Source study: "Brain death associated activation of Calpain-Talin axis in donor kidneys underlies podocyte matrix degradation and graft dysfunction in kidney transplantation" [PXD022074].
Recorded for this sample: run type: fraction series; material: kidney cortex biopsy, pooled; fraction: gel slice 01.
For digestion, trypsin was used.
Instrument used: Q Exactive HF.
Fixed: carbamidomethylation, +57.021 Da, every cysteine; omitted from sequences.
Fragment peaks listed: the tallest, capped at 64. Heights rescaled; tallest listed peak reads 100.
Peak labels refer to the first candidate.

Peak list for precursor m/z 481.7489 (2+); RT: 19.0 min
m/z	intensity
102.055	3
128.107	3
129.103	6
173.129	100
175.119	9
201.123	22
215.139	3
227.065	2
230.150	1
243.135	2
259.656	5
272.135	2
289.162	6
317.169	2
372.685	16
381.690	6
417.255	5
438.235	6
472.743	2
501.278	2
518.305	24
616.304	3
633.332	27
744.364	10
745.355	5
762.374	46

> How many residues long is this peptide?
The peptide is 8 residues long.

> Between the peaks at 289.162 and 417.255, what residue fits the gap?
Gap of 128.093 observed, consistent with residue mass 128.095 for lysine (K).

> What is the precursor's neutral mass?
By the relation M = (m/z − 1.00728) × 2, M is 961.483 Da.

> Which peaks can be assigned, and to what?
immonium E at 102.055, a2 at 173.129, y1 at 175.119, b2 at 201.123, int LE-CO at 215.139, int TK at 230.150, int LE at 243.135, y4^2 at 259.656, y2-NH3 at 272.135, y2 at 289.162, y5^2 at 317.169, y6-H2O^2 at 372.685, y6^2 at 381.690, y3 at 417.255, y7^2 at 438.235, precursor-H2O^2 at 472.743, y4-NH3 at 501.278, y4 at 518.305, y5-NH3 at 616.304, y5 at 633.332, y6-H2O at 744.364, y6-NH3 at 745.355, y6 at 762.374

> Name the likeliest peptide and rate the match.
SLEDTKNR
Match confidence: 0.99
Next best: -

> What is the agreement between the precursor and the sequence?
Computed m/z 481.7487, giving +0.4 ppm error.

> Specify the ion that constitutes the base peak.
mz=173.129; ion=a2; description=the first 2 residues (SL), charge 1+, minus CO

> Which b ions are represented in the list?
b2.